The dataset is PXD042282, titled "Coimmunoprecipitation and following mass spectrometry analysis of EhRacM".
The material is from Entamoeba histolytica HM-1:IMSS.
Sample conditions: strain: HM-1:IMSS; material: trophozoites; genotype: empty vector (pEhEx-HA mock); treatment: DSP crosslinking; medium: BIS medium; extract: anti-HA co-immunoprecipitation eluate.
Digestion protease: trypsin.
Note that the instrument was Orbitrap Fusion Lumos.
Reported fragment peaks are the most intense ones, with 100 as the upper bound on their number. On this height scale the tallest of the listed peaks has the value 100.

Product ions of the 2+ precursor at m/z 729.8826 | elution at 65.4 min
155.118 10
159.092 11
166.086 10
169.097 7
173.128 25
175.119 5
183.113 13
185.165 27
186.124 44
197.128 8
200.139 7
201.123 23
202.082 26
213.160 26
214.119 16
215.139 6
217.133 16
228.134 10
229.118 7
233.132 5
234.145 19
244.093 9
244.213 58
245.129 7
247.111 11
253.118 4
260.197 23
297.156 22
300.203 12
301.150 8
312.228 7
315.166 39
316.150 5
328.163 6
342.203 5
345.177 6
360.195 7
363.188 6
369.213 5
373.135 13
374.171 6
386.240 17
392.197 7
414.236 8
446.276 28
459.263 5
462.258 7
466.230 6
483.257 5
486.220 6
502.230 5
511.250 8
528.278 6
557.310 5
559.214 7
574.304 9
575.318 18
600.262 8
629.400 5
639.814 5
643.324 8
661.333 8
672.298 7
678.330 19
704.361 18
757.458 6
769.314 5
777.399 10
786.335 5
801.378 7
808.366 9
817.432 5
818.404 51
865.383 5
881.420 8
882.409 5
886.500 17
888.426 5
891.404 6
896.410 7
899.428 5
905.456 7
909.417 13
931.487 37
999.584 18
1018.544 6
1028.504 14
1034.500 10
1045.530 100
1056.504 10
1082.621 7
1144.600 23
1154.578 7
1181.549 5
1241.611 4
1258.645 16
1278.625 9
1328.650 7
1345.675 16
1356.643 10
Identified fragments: y2 +LK = 260.197, y3 +W = 446.276, y4 +E = 575.318, y5 +E = 704.361, y6 +N = 818.404, y7 +L = 931.487, y8 +N = 1045.530, y9 +V = 1144.600, y10 +N = 1258.645, y11 +S = 1345.675, b2 +LS = 201.123, b3 +N = 315.166, b4 +V = 414.236, b5 +N = 528.278, y4-H2O = 557.310, y6-NH3 = 801.378, y8-NH3 = 1028.504, y10-NH3 = 1241.611, y11-NH3 = 1328.650, b2-H2O = 183.113, b3-H2O = 297.156, b5-NH3 = 511.250, b10-H2O = 1181.549, a2 = 173.128, a4 = 386.240, internal NV-CO = 186.124, internal NL-CO = 200.139, internal SN = 202.082, internal NV = 214.119, internal NL = 228.134, internal NE = 244.093, internal SNV = 301.150, internal NVN = 328.163, internal NEE = 373.135, internal LNEE = 486.220, internal NEEW = 559.214, imm(W) = 159.092
Potential peptides:
- LSNVNLNEEWLK [99%]
Mods: none; Calculated monoisotopic mass: 1457.7514 Da; Precursor mass error: -0.5 ppm; Intensity explained: 54%; Bonds covered: 10 of 11; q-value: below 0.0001